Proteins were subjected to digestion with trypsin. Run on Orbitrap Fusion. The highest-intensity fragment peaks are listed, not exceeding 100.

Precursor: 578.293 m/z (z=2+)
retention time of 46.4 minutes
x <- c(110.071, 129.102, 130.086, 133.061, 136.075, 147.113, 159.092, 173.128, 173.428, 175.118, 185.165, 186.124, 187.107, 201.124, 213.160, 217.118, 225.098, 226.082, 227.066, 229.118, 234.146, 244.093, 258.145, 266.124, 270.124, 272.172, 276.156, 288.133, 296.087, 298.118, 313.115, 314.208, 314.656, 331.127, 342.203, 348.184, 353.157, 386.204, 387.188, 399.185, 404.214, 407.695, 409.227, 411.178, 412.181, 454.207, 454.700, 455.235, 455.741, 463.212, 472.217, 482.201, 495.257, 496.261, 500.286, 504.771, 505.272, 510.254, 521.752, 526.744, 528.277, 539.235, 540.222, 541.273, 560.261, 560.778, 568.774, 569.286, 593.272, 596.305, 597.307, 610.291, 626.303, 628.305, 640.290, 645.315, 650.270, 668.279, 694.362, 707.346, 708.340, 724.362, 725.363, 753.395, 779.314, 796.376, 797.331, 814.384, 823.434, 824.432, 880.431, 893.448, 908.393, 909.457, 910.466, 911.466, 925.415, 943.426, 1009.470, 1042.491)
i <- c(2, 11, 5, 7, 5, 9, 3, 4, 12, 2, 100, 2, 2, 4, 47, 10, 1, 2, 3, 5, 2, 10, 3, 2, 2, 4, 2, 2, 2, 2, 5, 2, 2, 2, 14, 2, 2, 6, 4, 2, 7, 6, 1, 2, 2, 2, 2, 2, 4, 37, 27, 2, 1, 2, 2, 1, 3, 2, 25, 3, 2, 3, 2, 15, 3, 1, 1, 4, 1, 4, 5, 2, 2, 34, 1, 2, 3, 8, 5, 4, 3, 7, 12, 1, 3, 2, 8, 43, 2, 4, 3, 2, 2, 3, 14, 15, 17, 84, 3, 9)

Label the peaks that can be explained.
185.165	a2
943.426	y7
213.160	b2
814.384	y6
463.212	y7-H2O^2+
628.305	y5
472.217	y7^2+
521.752	y8^2+
925.415	y7-H2O
541.273	y4
342.203	b3
129.102	y1-H2O
147.113	y1
1042.491	y8
404.214	y3
407.695	y6^2+
386.204	y3-H2O
597.307	b5-H2O
229.118	int VE
130.086	y1-NH3
387.188	y3-NH3
201.124	int VE-CO
569.286	p-H2O^2+
1009.470	b8
159.092	imm(W)
258.145	y2-H2O
880.431	b7
539.235	int WSHQ
353.157	int SHQ
796.376	y6-H2O
540.222	int EWSH
276.156	y2
266.124	int HQ
314.656	y5^2+
610.291	y5-H2O
482.201	int SHQE
399.185	y6-NH3^2+
500.286	a4
110.071	imm(H)
528.277	b4
411.178	int WSH
314.208	a3
225.098	int SH

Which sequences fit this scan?
LVEWSHQEK 0.99
Probably co-isolated: DQSVQTFNSK [z=2] - y2 234.146, b2 244.093, b3 331.127, y4 495.257, y5 596.305, y6 724.362, y7 823.434, y8 910.466